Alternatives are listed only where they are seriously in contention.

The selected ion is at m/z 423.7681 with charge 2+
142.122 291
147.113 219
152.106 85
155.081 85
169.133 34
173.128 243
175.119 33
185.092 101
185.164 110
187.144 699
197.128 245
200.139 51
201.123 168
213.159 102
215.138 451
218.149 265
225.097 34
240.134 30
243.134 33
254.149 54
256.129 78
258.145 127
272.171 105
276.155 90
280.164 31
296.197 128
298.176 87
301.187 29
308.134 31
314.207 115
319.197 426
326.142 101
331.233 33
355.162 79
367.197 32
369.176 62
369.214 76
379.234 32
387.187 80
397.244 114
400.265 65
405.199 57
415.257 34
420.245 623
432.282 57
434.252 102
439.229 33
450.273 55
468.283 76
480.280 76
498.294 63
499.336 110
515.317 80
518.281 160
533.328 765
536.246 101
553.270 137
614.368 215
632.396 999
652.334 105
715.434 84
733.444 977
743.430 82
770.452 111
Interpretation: ITVLTTAK
Confidence in the match: 99%
Alternatives: nothing close
Modifications: none | Formula: C38H71N9O12 | Calculated mass: 845.5222 Da | Mass error: -0.7 ppm | Share of listed intensity explained: 63% | Bonds covered: 7 of 7 | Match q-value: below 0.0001 | Protein: Nucleoside diphosphate kinase (ndk, Q6MGU4) | Stretches of unproven order: none
Annotation: 147.113 [y1]; 185.164 [internal-VL-CO]; 187.144 [a2]; 197.128 [b2-H2O]; 200.139 [y2-H2O]; 201.123 [y2-NH3]; 213.159 [internal-VL]; 215.138 [b2]; 218.149 [y2]; 296.197 [b3-H2O]; 301.187 [y3-H2O]; 314.207 [b3]; 319.197 [y3]; 415.257 [parent-NH3^2+]; 420.245 [y4]; 515.317 [y5-H2O]; 533.328 [y5]; 632.396 [y6]; 715.434 [y7-H2O]; 733.444 [y7]
Probable co-eluting peptide: TSHINVVLEEK (3+, m/z 423.57): 276.155 [y2]; 326.142 [b3]; 405.199 [y3]; 439.229 [b4]; 518.281 [y4]; 553.270 [b5]

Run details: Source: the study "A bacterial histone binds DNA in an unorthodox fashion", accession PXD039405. Sample conditions: organism: Bdellovibrio bacteriovorus; material: cells; extract: whole cell extract; method: Q Exactive, HCD, 120 min gradient. The digestion used trypsin. Fragmentation method: HCD.